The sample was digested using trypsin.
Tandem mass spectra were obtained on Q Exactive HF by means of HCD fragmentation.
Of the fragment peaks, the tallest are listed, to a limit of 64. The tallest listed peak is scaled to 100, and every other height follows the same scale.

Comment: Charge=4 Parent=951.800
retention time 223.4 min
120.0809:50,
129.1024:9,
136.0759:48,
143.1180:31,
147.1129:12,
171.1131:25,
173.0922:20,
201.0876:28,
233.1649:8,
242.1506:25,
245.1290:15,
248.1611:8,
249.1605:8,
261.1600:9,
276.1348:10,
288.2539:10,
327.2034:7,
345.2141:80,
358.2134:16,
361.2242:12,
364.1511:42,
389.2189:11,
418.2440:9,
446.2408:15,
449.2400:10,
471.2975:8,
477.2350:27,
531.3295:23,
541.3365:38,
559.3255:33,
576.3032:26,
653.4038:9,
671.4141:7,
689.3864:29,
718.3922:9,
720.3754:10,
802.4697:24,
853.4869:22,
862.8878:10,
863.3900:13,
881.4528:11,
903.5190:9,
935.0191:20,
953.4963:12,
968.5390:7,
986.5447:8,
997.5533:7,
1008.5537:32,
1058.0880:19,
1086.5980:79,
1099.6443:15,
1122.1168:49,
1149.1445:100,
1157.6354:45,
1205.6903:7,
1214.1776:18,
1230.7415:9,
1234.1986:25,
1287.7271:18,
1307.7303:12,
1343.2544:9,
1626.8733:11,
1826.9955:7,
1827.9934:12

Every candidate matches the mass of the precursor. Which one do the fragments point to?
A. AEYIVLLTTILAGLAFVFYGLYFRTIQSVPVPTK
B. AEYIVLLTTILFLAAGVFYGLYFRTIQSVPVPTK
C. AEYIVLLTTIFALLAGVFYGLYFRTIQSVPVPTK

Which one? B, AEYIVLLTTILFLAAGVFYGLYFRTIQSVPVPTK. A count of matched b and y ions gives 17 for A, 20 for B and 17 for C.

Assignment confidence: 0.99
Peak assignments: 147.11: y1 +K | 248.16: y2 +T | 345.21: y3 +P | 541.34: y5 +PV | 853.49: y15++ | 935.02: y16++ +Y | 1008.55: y17++ +F | 1058.09: y18++ +V | 1086.60: y19++ +G | 1122.12: y20++ +A | 1157.64: y21++ +A | 1214.18: y22++ +L | 201.09: b2 +AE | 364.15: b3 +Y | 477.24: b4 +I | 576.30: b5 +V | 689.39: b6 +L | 802.47: b7 +L | 903.52: b8 +T | 1230.74: b11 +TIL | 129.10: y1-H2O | 327.20: y3-H2O | 1099.64: b10-H2O | 173.09: a2 | 449.24: a4 | 143.12: int(GL-CO) | 171.11: int(GL) | 233.16: int(LF-CO) | 242.15: int(IQ) | 261.16: int(LF) | 120.08: F immonium | 136.08: Y immonium